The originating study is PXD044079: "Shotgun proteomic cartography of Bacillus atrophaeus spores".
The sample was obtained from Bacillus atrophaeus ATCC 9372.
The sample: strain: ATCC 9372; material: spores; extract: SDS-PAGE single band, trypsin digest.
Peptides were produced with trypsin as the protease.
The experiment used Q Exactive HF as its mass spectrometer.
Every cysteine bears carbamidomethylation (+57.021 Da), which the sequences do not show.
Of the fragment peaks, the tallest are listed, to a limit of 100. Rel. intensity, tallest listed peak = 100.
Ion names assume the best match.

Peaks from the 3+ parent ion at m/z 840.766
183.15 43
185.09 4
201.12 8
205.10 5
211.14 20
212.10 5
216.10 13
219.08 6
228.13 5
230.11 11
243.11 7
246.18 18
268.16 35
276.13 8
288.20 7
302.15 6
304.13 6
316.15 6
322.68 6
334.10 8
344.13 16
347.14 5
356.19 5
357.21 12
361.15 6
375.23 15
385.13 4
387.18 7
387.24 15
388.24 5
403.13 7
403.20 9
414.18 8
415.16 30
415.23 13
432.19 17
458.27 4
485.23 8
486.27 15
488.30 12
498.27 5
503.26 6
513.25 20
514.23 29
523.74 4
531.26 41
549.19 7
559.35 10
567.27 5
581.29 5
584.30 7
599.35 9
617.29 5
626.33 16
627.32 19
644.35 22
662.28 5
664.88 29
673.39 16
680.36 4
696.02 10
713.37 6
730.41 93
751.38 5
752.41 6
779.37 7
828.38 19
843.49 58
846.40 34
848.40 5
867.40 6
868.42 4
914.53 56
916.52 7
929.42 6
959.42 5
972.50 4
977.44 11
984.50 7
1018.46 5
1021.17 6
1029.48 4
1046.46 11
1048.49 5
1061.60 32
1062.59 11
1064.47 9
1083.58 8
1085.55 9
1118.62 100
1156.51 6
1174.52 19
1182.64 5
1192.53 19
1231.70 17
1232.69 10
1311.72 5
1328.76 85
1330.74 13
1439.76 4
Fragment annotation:
1118.62 y11
730.41 y7
1328.76 y13
843.49 y8
914.53 y9
183.15 internal-PL-CO
531.26 b5
268.16 internal-PLG
846.40 b8
1061.60 y10
415.16 b4-NH3
514.23 b5-NH3
664.88 y13++
211.14 internal-PL
513.25 b5-H2O
1192.53 b11
828.38 b8-H2O
627.32 b6-NH3
1174.52 b11-H2O
246.18 y2
1231.70 y12
432.19 b4
626.33 b6-H2O
344.13 b3-NH3
673.39 y6
375.23 y3
486.27 internal-PLGFA
216.10 internal-SQ
415.23 internal-PLGF
488.30 y4
357.21 y3-H2O
977.44 b9
1046.46 b10-H2O
230.11 b2
559.35 y5
403.20 internal-TMAV
1064.47 b10
414.18 b4-H2O
276.13 internal-GFA
201.12 internal-IS
334.10 internal-SDM
243.11 internal-GNA
219.08 internal-MS
361.15 b3
713.37 b7-H2O
304.13 internal-TMA
316.15 internal-ISD
212.10 b2-H2O
1311.72 y13-NH3
356.19 internal-AIGN
959.42 b9-H2O
205.10 internal-GF
347.14 internal-MSQ
Proposed peptide: QTMAVISDMSQPLGFAIGNALEVK
Reliability: 99%
Runners-up: none close
Molecular formula: C110H182N28O35S2; Matched intensity: 78%; Backbone bonds with an ion: 19 of 23; Source protein: Pyrimidine-nucleoside phosphorylase (BATR1942_17740, A0ABM5M2R0); Order not shown by the fragments: Q1-T2, I6-D8, V23-K24